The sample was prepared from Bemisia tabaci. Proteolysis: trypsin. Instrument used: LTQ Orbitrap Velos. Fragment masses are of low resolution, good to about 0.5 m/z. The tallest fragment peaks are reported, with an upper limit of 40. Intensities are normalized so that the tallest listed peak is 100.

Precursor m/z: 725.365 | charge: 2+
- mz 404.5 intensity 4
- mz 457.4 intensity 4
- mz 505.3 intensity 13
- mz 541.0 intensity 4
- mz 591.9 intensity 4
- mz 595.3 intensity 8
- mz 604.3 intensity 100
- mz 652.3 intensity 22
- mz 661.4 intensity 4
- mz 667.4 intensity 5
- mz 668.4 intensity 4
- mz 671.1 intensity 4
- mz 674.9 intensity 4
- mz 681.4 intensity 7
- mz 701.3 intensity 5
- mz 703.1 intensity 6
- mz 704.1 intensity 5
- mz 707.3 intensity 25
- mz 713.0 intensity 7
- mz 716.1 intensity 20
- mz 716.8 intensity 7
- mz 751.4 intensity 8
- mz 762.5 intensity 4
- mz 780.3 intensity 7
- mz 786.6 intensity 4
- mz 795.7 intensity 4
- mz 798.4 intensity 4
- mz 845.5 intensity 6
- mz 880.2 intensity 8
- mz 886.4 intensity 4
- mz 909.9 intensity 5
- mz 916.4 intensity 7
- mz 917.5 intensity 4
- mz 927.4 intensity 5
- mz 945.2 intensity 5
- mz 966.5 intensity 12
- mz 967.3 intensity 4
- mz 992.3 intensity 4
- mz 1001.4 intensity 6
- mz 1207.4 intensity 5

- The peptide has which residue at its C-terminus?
  Arginine, written R.

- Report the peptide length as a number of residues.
  12 residues.

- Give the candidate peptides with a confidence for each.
  ELPTEEVFTQTR
Reliability: 0.99

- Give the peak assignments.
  [(604.3, "y10(2+)"), (652.3, "y5"), (716.1, "p-H2O(2+)"), (505.3, "y4 or y8(2+)"), (880.2, "y7"), (751.4, "y6"), (780.3, "b7-H2O"), (945.2, "b8"), (927.4, "b8-H2O"), (1207.4, "y10"), (798.4, "b7"), (992.3, "y8-NH3")]

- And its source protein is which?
  BAG domain-containing protein (BEMITA_LOCUS4451, A0A9P0A6C8), residues 243 to 254.